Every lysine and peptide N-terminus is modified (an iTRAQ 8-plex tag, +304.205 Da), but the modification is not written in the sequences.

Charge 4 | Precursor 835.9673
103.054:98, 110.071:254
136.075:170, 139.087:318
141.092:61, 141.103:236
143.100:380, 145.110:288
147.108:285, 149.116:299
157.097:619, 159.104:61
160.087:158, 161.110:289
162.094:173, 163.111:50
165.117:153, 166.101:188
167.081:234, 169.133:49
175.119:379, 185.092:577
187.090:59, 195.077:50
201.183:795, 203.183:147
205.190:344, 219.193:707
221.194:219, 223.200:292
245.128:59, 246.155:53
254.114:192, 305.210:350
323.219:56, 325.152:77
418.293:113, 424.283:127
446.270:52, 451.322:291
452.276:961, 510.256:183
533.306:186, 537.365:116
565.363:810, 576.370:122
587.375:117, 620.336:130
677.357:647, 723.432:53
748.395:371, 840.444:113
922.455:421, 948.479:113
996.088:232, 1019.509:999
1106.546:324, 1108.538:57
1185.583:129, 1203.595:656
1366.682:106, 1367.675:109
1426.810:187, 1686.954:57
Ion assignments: PS-CO internal at 157.097, PS-H2O internal at 167.081, y1 at 175.119, PS internal at 185.092, FP internal at 245.128, y2 at 246.155, cleaved tag at 305.210, a1 at 424.283, y4 at 446.270, b1 at 452.276, y11^2+ at 510.256, y5 at 533.306, a2 at 537.365, b2 at 565.363, b5^2+ at 576.370, y6 at 620.336, y7 at 677.357, y8 at 748.395, y10 at 922.455, b14^2+ at 996.088, y11 at 1019.509, y12 at 1106.546, y13-H2O at 1185.583, y13 at 1203.595
Leading candidate: FLPGKPVLGSGTLDFPSPSSAGSSSLAR (almost certain)
PTMs: only the fixed ones; Monoisotopic mass: 3339.8288 Da; Share of listed intensity explained: 53%; Backbone bonds with an ion: 15 of 27; Taxon: Acanthochromis polyacanthus; Residues the ladder does not order: P3-K5, P6-D14, S25-L26

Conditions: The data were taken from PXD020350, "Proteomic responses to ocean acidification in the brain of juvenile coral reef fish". The sample is from Acanthochromis polyacanthus. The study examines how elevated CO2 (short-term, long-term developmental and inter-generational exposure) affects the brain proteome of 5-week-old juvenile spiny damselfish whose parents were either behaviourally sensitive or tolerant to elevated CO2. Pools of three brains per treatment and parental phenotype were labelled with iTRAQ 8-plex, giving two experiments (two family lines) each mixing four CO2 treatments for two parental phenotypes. Proteolysis: trypsin. MS used: Q Exactive HF.